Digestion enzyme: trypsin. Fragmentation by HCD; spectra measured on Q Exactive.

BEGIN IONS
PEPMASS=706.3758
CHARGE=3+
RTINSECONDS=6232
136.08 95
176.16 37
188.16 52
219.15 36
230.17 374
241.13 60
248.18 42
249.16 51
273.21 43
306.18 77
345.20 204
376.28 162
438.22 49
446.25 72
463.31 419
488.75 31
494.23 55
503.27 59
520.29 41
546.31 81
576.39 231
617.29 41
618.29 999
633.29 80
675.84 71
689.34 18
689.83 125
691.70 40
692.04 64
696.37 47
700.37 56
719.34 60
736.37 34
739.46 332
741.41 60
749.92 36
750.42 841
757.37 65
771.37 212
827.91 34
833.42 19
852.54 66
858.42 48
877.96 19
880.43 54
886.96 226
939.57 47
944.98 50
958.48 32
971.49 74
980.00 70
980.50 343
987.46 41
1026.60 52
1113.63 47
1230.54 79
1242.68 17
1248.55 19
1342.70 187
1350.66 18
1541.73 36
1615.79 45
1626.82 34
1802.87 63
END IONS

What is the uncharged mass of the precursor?
Using (m/z − 1.00728) × 3, the mass is 2116.106 Da.

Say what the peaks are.
136.08 = immonium Y | 230.17 = cleaved tag | 345.20 = b1 | 376.28 = y1 | 438.22 = b6++ | 446.25 = b2 | 463.31 = y2 | 494.23 = b7-NH3++ | 503.27 = b3 | 576.39 = y3 | 618.29 = b4 | 633.29 = b10++ | 689.83 = b11++ | 700.37 = precursor-H2O+++ | 719.34 = b5 | 739.46 = y4 | 741.41 = y11-H2O++ | 750.42 = y11++ | 771.37 = b12++ | 827.91 = b13++ | 852.54 = y5 | 858.42 = b6-NH3 | 877.96 = y14-H2O++ | 886.96 = y14++ | 939.57 = y6 | 987.46 = b7-NH3 | 1026.60 = y7 | 1113.63 = y8 | 1242.68 = y9 | 1248.55 = b10-NH3 | 1541.73 = b12

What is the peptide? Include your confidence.
* [TMT6plex]-DTGDTRESSSIYISK[TMT6plex]	high

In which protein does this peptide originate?
UDP-glucose 6-dehydrogenase (UGDH, O60701), residues 341 to 355.